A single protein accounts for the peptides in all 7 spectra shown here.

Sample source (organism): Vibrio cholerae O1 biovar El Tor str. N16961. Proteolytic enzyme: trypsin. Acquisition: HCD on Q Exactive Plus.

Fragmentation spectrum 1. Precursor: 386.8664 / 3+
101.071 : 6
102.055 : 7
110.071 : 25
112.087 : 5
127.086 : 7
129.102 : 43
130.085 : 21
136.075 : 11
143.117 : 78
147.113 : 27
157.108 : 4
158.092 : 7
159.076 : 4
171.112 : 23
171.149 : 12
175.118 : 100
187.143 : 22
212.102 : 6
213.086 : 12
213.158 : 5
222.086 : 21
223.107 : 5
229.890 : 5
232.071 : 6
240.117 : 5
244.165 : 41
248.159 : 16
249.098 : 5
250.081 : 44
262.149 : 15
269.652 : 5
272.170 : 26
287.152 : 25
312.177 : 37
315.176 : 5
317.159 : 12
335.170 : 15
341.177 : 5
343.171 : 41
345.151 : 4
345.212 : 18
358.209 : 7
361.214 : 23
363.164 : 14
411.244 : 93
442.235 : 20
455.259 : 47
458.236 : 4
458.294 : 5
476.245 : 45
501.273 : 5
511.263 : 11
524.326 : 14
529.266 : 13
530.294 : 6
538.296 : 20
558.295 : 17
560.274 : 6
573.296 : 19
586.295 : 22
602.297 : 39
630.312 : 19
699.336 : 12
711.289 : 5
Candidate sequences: {"RGEVSGPDVSR": "99%"}
Peaks accounted for: 175.118 [y1 +R], 262.149 [y2 +S], 361.214 [y3 +V], 476.245 [y4 +D], 573.296 [y5 +P], 287.152 [y5 2+], 630.312 [y6 +G], 343.171 [b3 +RGE], 442.235 [b4 +V], 529.266 [b5 +S], 586.295 [b6 +G], 157.108 [y1-H2O], 158.092 [y1-NH3], 458.236 [y4-H2O], 699.336 [y7-H2O], 511.263 [b5-H2O], 315.176 [a3], 501.273 [a5], 558.295 [a6], 341.177 [internal VSGP], 102.055 [imm. E], 112.087 [imm. R-NH3]

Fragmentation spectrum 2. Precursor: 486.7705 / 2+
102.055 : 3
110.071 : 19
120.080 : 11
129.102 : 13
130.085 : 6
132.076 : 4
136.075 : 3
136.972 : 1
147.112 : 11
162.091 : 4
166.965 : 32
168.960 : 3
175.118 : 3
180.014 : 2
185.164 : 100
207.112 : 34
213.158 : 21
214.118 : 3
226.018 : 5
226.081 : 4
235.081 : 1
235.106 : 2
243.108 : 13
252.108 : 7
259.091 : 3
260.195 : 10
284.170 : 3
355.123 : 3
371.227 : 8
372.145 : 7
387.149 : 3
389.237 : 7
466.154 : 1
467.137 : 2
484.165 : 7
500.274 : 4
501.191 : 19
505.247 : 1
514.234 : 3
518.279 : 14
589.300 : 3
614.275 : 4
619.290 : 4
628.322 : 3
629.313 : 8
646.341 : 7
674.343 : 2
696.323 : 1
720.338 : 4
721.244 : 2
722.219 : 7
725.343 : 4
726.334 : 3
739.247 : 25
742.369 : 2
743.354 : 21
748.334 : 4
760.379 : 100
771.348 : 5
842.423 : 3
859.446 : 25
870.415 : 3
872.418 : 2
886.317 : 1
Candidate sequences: {"LVNQEELK": "99%"}
Peaks accounted for: 147.112 [y1 +K], 260.195 [y2 +L], 389.237 [y3 +E], 518.279 [y4 +E], 646.341 [y5 +Q], 760.379 [y6 +N], 859.446 [y7 +V], 213.158 [b2 +LV], 129.102 [y1-H2O], 130.085 [y1-NH3], 371.227 [y3-H2O], 500.274 [y4-H2O], 628.322 [y5-H2O], 629.313 [y5-NH3], 742.369 [y6-H2O], 743.354 [y6-NH3], 842.423 [y7-NH3], 696.323 [b6-NH3], 185.164 [a2], 214.118 [internal VN], 243.108 [internal NQ], 259.091 [internal EE], 387.149 [internal QEE], 501.191 [internal NQEE], 102.055 [imm. E]

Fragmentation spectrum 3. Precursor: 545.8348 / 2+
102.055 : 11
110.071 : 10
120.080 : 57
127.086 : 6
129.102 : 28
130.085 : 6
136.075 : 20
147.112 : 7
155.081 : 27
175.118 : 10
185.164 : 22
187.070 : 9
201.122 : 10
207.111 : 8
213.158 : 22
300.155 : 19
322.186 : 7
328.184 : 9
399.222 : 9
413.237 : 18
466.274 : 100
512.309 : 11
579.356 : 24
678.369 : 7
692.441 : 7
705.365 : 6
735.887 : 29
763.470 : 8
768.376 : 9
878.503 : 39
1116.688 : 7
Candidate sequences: {"VLDALLPPPR": "99%"}
Peaks accounted for: 175.118 [y1 +R], 466.274 [y4 +PPP], 579.356 [y5 +L], 692.441 [y6 +L], 763.470 [y7 +A], 878.503 [y8 +D], 213.158 [b2 +VL], 328.184 [b3 +D], 399.222 [b4 +A], 512.309 [b5 +L], 185.164 [a2], 187.070 [internal DA], 300.155 [internal LDA], 413.237 [internal LDAL]

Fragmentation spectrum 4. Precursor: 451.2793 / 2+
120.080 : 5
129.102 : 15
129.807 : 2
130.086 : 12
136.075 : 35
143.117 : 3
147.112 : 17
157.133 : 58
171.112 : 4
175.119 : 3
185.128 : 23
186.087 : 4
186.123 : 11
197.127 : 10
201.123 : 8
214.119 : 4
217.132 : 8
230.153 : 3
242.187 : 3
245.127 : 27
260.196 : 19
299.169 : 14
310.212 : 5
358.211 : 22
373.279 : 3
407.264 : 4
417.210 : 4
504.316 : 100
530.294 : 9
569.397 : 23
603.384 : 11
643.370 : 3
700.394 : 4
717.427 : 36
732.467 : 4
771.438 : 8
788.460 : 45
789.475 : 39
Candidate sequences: {"LANVPFIK": "99%"}
Peaks accounted for: 147.112 [y1 +K], 260.196 [y2 +I], 407.264 [y3 +F], 504.316 [y4 +P], 603.384 [y5 +V], 717.427 [y6 +N], 788.460 [y7 +A], 185.128 [b2 +LA], 299.169 [b3 +N], 129.102 [y1-H2O], 130.086 [y1-NH3], 242.187 [y2-H2O], 700.394 [y6-NH3], 771.438 [y7-NH3], 157.133 [a2], 186.087 [internal AN], 186.123 [internal NV-CO], 197.127 [internal VP], 214.119 [internal NV], 217.132 [internal PF-CO], 245.127 [internal PF], 358.211 [internal PFI], 120.080 [imm. F]

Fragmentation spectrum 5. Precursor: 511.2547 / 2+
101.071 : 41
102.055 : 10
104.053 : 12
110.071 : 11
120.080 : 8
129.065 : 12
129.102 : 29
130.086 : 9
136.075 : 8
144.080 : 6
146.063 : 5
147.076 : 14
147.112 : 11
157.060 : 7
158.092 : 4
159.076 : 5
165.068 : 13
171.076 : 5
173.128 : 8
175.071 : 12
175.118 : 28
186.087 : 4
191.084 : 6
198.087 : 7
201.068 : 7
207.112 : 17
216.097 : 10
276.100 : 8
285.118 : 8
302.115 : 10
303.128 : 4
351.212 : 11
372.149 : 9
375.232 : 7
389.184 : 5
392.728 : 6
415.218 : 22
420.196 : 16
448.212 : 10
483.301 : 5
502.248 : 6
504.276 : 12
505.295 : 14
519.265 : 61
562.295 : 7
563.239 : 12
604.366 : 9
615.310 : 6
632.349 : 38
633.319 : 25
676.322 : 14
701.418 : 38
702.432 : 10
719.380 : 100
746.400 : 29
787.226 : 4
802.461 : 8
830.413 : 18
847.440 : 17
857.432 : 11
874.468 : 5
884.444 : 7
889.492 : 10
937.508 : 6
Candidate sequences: {"M[Oxidation]QLEESLR": "99%"}
Peaks accounted for: 175.118 [y1 +R], 375.232 [y3 +SL], 504.276 [y4 +E], 633.319 [y5 +E], 746.400 [y6 +L], 874.468 [y7 +Q], 276.100 [b2 +M[Oxidation]Q], 389.184 [b3 +L], 158.092 [y1-NH3], 615.310 [y5-H2O], 857.432 [y7-NH3], 502.248 [parent-H2O 2+], 101.071 [imm. Q], 102.055 [imm. E], 104.053 [imm. M]

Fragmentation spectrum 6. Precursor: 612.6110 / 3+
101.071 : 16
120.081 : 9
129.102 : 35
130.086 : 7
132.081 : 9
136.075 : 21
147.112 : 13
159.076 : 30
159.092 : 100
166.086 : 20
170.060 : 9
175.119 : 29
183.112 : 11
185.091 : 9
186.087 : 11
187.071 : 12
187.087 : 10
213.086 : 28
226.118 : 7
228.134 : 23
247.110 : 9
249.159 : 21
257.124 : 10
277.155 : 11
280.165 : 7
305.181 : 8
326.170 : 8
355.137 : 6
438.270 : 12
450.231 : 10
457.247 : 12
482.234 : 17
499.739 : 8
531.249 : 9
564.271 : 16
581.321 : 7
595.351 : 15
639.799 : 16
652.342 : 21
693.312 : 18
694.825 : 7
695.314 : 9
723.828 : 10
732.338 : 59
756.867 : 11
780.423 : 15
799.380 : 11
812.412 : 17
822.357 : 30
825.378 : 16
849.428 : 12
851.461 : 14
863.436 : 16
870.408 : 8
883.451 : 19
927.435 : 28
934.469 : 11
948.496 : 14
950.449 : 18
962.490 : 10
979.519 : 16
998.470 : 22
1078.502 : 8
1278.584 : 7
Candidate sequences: {"DAWGQAEQKEENSSTR": "99%"}
Peaks accounted for: 175.119 [y1 +R], 450.231 [y4 +SST], 564.271 [y5 +N], 693.312 [y6 +E], 822.357 [y7 +E], 950.449 [y8 +K], 1078.502 [y9 +Q], 1278.584 [y11 +AE], 639.799 [y11 2+], 732.338 [y13 2+ +GQ], 825.378 [y14 2+ +W], 187.071 [b2 +DA], 531.249 [y9-NH3 2+], 694.825 [y12-H2O 2+], 695.314 [y12-NH3 2+], 723.828 [y13-NH3 2+], 355.137 [b3-H2O], 159.076 [a2], 257.124 [internal GQA], 101.071 [imm. Q], 159.092 [imm. W]

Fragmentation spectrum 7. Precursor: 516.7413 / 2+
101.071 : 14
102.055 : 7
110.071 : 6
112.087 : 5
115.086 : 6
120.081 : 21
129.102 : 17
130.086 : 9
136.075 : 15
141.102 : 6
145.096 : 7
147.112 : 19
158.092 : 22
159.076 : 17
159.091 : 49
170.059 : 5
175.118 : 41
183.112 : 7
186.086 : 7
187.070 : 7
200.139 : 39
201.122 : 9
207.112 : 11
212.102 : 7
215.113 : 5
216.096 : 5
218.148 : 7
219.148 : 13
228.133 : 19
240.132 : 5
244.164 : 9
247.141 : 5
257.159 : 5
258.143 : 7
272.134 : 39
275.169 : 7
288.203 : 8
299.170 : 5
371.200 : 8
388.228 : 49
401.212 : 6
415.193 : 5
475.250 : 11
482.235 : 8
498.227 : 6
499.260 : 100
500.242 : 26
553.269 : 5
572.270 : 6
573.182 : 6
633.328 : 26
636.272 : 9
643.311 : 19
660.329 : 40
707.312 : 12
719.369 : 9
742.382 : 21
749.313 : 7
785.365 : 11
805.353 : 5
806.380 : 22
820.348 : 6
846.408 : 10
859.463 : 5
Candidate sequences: {"DAWGQAEQK": "99%"}
Peaks accounted for: 147.112 [y1 +K], 275.169 [y2 +Q], 475.250 [y4 +AE], 660.329 [y6 +GQ], 846.408 [y7 +W], 187.070 [b2 +DA], 129.102 [y1-H2O], 130.086 [y1-NH3], 257.159 [y2-H2O], 258.143 [y2-NH3], 415.193 [y7-NH3 2+], 159.076 [a2], 101.071 [imm. Q], 102.055 [imm. E], 159.091 [imm. W]

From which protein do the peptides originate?
ATP-dependent protease ATPase subunit HslU (hslU, Q9KNQ7).

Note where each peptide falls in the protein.
MQLEESLR (38-45), LANVPFIK (73-80), VLDALLPPPR (131-140), DAWGQAEQK (141-149), DAWGQAEQKEENSSTR (141-156), LVNQEELK (233-240), RGEVSGPDVSR (264-274).

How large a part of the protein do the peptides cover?
The protein has 443 residues and they cover 61 of them (14%).